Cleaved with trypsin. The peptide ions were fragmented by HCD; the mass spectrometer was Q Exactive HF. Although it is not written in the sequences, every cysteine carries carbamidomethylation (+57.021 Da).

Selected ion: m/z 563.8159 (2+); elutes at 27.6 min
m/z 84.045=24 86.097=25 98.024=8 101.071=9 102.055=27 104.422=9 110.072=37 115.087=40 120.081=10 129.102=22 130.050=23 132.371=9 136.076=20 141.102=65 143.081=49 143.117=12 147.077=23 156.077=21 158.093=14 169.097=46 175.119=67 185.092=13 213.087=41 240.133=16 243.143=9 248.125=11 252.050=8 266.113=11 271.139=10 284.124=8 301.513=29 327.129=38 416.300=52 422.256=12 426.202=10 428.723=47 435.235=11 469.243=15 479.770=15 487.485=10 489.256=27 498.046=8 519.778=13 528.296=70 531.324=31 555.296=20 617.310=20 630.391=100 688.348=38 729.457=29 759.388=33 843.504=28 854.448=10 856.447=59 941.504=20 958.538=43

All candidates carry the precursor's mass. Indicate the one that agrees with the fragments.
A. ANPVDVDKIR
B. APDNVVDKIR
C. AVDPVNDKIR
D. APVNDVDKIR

Answer: B
Matched b and y ions: 5 for A, 12 for B, 4 for C and 8 for D.

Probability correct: 99%
Ion assignments:
* 86.097 = immonium L/I
* 141.102 = a2
* 158.093 = y1-17
* 169.097 = b2
* 175.119 = y1
* 185.092 = internal PD-28
* 213.087 = internal PD
* 266.113 = b3-18
* 284.124 = b3
* 327.129 = internal PDN
* 416.300 = y3
* 422.256 = y7(2+)
* 426.202 = internal PDNV
* 479.770 = y8(2+)
* 519.778 = y9-17(2+)
* 528.296 = y9(2+)
* 531.324 = y4
* 555.296 = parent-17(2+)
* 630.391 = y5
* 729.457 = y6
* 843.504 = y7
* 941.504 = y8-17
* 958.538 = y8
Probable second peptide in the scan: AAEPAAQGWAR (2+, m/z 564.29): b2 143.081, y4 489.256, y6 688.348, y7 759.388, y8 856.447